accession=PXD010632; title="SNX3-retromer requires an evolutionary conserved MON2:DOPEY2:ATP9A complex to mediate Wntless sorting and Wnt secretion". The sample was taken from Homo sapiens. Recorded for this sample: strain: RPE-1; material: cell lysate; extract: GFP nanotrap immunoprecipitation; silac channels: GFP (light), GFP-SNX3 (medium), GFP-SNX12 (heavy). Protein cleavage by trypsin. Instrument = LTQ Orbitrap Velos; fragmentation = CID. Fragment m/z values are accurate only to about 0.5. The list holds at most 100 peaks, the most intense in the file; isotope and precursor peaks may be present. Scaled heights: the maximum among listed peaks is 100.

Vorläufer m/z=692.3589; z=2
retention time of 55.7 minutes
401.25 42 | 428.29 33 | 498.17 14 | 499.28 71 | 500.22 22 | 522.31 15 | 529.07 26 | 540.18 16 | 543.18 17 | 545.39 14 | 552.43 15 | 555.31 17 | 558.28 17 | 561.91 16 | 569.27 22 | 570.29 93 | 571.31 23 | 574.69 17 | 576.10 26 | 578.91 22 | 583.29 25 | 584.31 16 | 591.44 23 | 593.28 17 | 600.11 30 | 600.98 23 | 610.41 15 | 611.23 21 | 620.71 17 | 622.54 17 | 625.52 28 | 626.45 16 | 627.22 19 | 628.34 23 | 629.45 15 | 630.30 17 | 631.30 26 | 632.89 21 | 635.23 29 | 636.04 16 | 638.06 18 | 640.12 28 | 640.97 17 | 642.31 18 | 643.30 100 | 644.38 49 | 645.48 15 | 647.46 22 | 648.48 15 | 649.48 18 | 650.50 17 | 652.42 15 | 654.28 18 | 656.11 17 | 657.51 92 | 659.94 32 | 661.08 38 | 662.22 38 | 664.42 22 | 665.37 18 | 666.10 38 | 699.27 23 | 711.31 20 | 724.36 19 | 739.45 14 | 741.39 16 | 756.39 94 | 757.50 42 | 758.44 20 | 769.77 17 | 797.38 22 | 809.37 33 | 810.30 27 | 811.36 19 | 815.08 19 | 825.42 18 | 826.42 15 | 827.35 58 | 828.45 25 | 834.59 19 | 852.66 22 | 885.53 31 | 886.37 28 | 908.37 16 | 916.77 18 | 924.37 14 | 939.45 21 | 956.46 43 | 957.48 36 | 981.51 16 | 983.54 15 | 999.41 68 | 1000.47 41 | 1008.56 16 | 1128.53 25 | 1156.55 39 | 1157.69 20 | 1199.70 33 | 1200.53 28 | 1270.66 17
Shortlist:
* IAAENELNQSYK[Label:2H(4)]	0.99
PTMs: a SILAC label on K12 | Molecular formula: C59H90[2H]4N16O22 | Calculated monoisotopic mass: 1382.6980 Da | Error: +3.8 ppm | Explained intensity: 28% | Bond coverage: 8 of 11 | Protein match: Importin-8 (IPO8, O15397) | Position in protein: 20-31 | Order not shown by the fragments: N8-Q9, S10-K12
Fragment matches:
401.25  y3
499.28  b5
500.22  b5 isotope
628.34  b6
643.30  y5
644.38  y5 isotope
724.36  b7-NH3
741.39  b7
756.39  y6
757.50  y6 isotope
885.53  y7
983.54  b9
999.41  y8
1000.47  y8 isotope
1128.53  y9
1199.70  y10
1200.53  y10 isotope
1270.66  y11